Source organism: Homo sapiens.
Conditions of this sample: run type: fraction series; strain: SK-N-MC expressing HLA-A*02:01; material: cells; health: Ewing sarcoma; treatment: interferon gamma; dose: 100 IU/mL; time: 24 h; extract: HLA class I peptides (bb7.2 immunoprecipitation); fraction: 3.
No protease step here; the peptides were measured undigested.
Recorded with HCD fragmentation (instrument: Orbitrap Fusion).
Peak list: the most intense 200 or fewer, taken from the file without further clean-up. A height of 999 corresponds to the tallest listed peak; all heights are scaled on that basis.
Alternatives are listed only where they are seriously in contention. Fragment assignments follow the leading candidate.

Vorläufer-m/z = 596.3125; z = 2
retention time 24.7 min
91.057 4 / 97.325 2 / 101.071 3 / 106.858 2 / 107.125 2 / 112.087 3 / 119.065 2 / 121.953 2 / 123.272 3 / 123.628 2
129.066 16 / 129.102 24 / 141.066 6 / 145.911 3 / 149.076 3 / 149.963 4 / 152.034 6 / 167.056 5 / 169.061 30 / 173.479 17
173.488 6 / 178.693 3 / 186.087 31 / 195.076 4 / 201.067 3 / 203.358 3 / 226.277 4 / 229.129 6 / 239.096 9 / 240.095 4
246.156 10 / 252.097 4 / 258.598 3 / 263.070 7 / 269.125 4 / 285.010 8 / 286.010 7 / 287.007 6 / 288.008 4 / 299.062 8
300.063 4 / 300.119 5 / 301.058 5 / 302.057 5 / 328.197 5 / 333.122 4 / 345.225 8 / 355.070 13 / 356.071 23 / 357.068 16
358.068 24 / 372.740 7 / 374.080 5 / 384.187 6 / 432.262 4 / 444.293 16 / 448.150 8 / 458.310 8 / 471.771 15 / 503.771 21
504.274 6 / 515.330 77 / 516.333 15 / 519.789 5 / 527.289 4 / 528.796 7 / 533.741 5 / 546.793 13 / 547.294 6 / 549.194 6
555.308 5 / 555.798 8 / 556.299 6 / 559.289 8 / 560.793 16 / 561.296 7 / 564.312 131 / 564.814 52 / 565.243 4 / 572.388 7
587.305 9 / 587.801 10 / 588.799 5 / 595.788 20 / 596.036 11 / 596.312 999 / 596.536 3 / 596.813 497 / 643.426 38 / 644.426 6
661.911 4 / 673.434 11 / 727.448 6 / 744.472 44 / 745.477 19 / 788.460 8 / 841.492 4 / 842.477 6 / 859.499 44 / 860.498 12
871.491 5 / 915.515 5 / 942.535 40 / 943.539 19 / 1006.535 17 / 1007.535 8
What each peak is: [(246.156, "y2"), (345.225, "y3"), (458.310, "y4"), (515.330, "y5"), (643.426, "y6"), (744.472, "y7"), (372.740, "y7^2+"), (859.499, "y8"), (1006.535, "y9"), (503.771, "y9^2+"), (186.087, "b2"), (333.122, "b3"), (448.150, "b4"), (549.194, "b5"), (229.129, "y2-17"), (328.197, "y3-17"), (727.448, "y7-17"), (841.492, "y8-18"), (842.477, "y8-17"), (942.535, "y9-64"), (471.771, "y9-64^2+"), (559.289, "y10-17^2+"), (169.061, "b2-17"), (269.125, "b3-64"), (564.312, "precursor-64^2+"), (587.305, "precursor-18^2+"), (587.801, "precursor-17^2+"), (596.312, "precursor^2+"), (263.070, "int(M(ox)D)"), (101.071, "Q immonium"), (112.087, "R-17 immonium"), (504.274, "y9^2+ iso1"), (516.333, "y5 iso1"), (564.814, "precursor-64^2+ iso1"), (596.813, "precursor^2+ iso1"), (644.426, "y6 iso1"), (745.477, "y7 iso1"), (860.498, "y8 iso1"), (943.539, "y9-64 iso1"), (1007.535, "y9 iso1")]
Candidate: GQM(ox)DTKGLVRA 0.99
Modifications: oxidation on M3; Mass error: +2.3 ppm; Bond coverage: 8 of 10; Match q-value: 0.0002